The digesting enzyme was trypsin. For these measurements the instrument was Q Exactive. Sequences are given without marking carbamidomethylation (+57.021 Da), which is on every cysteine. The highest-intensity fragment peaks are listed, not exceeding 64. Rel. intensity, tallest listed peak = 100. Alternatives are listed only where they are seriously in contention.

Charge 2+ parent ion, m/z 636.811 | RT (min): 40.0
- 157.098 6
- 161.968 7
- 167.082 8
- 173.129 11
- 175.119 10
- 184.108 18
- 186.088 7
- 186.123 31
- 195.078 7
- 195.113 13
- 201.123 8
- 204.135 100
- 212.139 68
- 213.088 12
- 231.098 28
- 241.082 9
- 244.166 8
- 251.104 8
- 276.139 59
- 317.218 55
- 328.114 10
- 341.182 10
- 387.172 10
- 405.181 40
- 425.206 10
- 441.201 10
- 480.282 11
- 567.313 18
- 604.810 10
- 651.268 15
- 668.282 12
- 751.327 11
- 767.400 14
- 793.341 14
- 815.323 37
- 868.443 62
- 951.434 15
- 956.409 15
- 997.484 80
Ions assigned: y2 = 204.14; y9 = 997.48; b2-CH4SO = 212.14; y8 = 868.44; b2 = 276.14; y3 = 317.22; b3 = 405.18; y2-H2O = 186.12; ET internal = 231.10; b8 = 956.41; y7 = 767.40; b7 = 793.34; ET-H2O internal = 213.09; y4 = 480.28; b3-H2O = 387.17; p-CH4SO++ = 604.81; b3-CH4SO = 341.18
Sequence: M[Oxidation]KETSEAYLGK (99%)
Modifications: oxidation on M1 | Elemental formula: C54H89N13O20S | Calculated monoisotopic mass: 1271.6068 Da | Cleavages seen: 6 of 10 | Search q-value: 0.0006 | Observed mass: 1271.607 Da | Order not shown by the fragments: M1-K2, S5-A7, G10-K11